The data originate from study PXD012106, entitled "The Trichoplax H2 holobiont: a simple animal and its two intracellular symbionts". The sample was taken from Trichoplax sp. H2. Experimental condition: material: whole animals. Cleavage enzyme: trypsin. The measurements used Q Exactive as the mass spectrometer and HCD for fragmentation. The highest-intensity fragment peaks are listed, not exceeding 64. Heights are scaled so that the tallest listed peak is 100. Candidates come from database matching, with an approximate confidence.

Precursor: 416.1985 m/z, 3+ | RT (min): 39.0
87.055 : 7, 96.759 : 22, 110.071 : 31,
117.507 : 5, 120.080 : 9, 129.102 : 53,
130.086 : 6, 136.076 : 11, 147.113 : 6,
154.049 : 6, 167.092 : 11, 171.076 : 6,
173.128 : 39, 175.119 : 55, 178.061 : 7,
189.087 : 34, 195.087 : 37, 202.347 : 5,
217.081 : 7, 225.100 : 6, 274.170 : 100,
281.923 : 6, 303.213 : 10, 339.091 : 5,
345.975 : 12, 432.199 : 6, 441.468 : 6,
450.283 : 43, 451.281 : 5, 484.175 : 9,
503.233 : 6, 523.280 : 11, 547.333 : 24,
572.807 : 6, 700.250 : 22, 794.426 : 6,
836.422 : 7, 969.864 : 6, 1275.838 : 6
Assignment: SEGHSSDPFKR (prob. 99%)
Modified residues: none
Formula: C52H79N17O19
Theoretical neutral mass: 1245.5738 Da
Error: -0.1 ppm
Matched intensity: 59%
Source protein: Nuclear pore protein (TRIADDRAFT_49781, B3RJ10)
Residues: 379-389
Order taken from the database: S1-E2, G3-H4, S5-D7
Ion assignments:
- 110.071: imm. H
- 120.080: imm. F
- 167.092: int(GH-28)
- 175.119: y1
- 189.087: a2
- 195.087: int(GH)
- 217.081: b2
- 274.170: y4^2+
- 303.213: y2
- 450.283: y3
- 547.333: y4
- 700.250: b7
- 836.422: y7